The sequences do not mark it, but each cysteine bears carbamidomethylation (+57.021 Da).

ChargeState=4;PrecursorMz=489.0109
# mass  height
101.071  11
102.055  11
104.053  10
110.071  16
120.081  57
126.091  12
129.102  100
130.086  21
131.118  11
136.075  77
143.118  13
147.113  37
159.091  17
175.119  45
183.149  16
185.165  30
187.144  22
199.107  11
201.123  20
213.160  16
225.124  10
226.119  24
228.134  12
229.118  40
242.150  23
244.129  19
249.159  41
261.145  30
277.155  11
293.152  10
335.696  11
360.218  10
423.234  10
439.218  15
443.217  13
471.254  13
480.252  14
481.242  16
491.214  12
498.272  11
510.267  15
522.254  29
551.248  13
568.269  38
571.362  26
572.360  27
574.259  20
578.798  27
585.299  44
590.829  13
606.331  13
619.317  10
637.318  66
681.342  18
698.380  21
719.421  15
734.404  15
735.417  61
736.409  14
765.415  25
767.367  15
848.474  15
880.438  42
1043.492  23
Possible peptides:
#1 DKLNNLVLYDKPTYEK	99%
Modified residues: none
Theoretical neutral mass: 1952.0255 Da
Precursor mass error: -5.6 ppm
Backbone bonds with an ion: 11 of 15
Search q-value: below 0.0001
Ions assigned: [(147.113, "y1 +K"), (439.218, "y3 +YE"), (637.318, "y5 +PT"), (765.415, "y6 +K"), (880.438, "y7 +D"), (1043.492, "y8 +Y"), (522.254, "y8²⁺"), (578.798, "y9²⁺ +L"), (244.129, "b2 +DK"), (471.254, "b4 +LN"), (585.299, "b5 +N"), (293.152, "b5²⁺"), (698.380, "b6 +L"), (129.102, "y1-H2O"), (130.086, "y1-NH3"), (226.119, "b2-H2O"), (568.269, "b5-NH3"), (491.214, "internal PTYE"), (102.055, "Imm-E"), (136.075, "Imm-Y")]

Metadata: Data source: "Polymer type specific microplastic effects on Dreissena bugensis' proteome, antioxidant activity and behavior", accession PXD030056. The sample analysed here came from Dreissena rostriformis bugensis. Conditions of this sample: material: digestive gland. Peptides were produced with trypsin as the protease. Measured on Q Exactive HF-X.